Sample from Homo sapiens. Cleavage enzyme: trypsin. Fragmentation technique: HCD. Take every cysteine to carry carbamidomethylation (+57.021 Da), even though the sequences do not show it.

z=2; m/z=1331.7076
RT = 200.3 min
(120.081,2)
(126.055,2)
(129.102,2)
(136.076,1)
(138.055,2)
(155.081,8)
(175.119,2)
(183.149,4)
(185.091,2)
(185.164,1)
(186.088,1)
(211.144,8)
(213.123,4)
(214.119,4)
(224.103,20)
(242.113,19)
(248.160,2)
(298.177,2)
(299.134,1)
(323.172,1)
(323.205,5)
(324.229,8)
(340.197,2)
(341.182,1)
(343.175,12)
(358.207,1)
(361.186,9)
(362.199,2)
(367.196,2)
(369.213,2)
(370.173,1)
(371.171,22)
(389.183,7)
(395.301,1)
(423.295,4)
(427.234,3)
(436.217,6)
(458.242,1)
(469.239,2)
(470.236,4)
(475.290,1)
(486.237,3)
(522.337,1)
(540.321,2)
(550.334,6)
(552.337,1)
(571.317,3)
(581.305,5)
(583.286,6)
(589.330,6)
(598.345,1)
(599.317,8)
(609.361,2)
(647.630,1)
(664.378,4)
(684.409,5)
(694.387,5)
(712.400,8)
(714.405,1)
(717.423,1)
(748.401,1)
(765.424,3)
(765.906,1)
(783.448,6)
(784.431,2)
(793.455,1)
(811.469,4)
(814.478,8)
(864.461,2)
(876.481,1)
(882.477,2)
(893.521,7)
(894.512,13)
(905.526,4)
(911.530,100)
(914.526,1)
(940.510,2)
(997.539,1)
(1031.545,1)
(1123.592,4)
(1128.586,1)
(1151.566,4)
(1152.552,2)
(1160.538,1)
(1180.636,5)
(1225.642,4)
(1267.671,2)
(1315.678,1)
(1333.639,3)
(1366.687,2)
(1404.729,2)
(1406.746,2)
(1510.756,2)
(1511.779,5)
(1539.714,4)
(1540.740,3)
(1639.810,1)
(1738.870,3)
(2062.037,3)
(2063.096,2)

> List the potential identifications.
(ac)-AVPGSFPLLVEGSWGPDPPKNLNTK
Posterior probability: 90%

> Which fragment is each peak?
F immonium (120.081); y1-H2O (129.102); b2 (213.123); internal-PGS-H2O (224.103); internal-PGS (242.113); y2 (248.160); internal-PPK (323.205); internal-PLL (324.229); internal-PKN (340.197); internal-VPGS (341.182); y3 (362.199); b4 (367.196); internal-PGSF (389.183); internal-PLLV (423.295); b5-H2O (436.217); y4 (475.290); internal-PGSFP (486.237); internal-PPKNL (550.334); internal-PLLVE (552.337); y5-H2O (571.317); b6-H2O (583.286); y5 (589.330); internal-PGSFPL (599.317); internal-PLLVEG (609.361); internal-PPKNLN (664.378); y6 (717.423); y7 (814.478); y8-H2O (893.521); y8-NH3 (894.512); y8 (911.530); y19^2 (1031.545); y10 (1123.592); y11 (1180.636); y23^2 (1225.642); y12 (1366.687); y14 (1510.756); y15 (1639.810); y16 (1738.870)

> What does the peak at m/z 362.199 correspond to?
m/z 362.199 corresponds to y3, i.e. the last 3 residues (NTK), charge 1+.

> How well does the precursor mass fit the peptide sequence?
Since the calculated m/z is 1331.6974, the error works out to +7.7 ppm.

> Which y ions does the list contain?
y2, y3, y4, y5, y6, y7, y8, y10, y11, y12, y14, y15, y16, y19 and y23.

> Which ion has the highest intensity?
m/z 911.530 is y8: the last 8 residues (PPKNLNTK), charge 1+.